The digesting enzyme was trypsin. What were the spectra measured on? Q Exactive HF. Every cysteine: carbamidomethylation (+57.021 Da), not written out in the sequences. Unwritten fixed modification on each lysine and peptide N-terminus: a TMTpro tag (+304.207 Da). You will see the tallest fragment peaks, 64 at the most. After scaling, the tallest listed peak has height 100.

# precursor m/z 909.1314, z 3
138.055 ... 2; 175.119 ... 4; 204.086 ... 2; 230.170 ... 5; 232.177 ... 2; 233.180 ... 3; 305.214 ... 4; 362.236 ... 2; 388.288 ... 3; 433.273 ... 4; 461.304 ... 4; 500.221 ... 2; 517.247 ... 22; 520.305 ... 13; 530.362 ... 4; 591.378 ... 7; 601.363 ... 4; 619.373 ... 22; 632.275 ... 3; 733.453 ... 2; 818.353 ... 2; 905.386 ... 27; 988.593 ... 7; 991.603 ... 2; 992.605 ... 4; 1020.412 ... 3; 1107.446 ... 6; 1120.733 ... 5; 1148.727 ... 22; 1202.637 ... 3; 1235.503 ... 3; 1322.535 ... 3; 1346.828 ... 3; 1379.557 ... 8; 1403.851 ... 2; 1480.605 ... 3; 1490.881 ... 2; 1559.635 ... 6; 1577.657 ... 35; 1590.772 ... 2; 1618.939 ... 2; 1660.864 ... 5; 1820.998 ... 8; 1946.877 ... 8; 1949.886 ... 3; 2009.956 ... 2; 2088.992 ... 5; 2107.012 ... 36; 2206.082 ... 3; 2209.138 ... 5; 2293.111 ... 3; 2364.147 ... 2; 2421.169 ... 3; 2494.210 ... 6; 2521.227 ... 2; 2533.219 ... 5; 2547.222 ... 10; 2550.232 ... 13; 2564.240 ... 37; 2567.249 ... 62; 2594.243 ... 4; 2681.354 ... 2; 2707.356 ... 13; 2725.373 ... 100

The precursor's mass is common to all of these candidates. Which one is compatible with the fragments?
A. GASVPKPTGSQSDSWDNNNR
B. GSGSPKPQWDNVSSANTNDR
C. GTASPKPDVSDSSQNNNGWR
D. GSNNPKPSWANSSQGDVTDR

A - GASVPKPTGSQSDSWDNNNR. Count of matched b and y ions: 28 for A, 3 for B, 3 for C and 3 for D.

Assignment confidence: 0.99
Peak annotations: 2725.373 is p, 2107.012 is y16, 1577.657 is y14, 905.386 is y7, 517.247 is y4, 1148.727 is b6, 619.373 is b4, 520.305 is b3, 1820.998 is b13, 1379.557 is y12, 591.378 is a4, 1107.446 is y9, 1559.635 is y14-H2O, 2209.138 is b16, 2088.992 is y16-H2O, 1120.733 is a6, 305.214 is cleaved tag, 601.363 is b4-H2O, 530.362 is int(PK), 175.119 is y1, 433.273 is b2, 2206.082 is y17, 1322.535 is y11, 632.275 is y5, 1346.828 is b8, 1020.412 is y8, 1235.503 is y10, 2293.111 is y18, 1480.605 is y13, 818.353 is y6, 362.236 is b1, 1618.939 is b11, 1490.881 is b10, 2009.956 is y15, 2364.147 is y19, 500.221 is y4-NH3, 1403.851 is b9